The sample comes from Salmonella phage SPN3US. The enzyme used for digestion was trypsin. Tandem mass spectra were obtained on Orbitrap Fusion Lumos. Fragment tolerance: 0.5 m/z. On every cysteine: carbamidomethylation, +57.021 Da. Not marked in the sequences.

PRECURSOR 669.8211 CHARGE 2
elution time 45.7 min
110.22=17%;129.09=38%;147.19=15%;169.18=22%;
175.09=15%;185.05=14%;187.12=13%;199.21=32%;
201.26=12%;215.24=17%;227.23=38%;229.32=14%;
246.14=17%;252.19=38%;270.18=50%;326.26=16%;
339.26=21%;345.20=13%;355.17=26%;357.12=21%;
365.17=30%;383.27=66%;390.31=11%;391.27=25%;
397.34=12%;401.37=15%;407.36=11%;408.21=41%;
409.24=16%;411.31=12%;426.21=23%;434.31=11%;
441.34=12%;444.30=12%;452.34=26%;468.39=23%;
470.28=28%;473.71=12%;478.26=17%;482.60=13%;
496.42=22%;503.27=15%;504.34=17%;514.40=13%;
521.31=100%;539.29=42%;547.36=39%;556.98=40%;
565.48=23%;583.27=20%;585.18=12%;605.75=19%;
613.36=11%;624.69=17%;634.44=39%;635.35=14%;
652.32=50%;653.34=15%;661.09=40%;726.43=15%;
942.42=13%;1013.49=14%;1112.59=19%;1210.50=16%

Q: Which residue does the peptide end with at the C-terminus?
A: The residue is lysine (K).

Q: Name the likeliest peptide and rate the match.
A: KGEYDFSHEVK, 95%

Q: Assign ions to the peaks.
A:
y1 147.19
y2 246.14
y10 1210.50
y10++ 605.75
b4 478.26
b9++ 547.36
y1-H2O 129.09
y3-H2O 357.12
b2-NH3 169.18
prec-H2O++ 661.09
Imm-H 110.22

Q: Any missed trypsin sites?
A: Yes: after K1 (1 in all).

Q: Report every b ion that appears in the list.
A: b4 and b9.

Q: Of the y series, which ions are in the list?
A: y1, y2 and y10.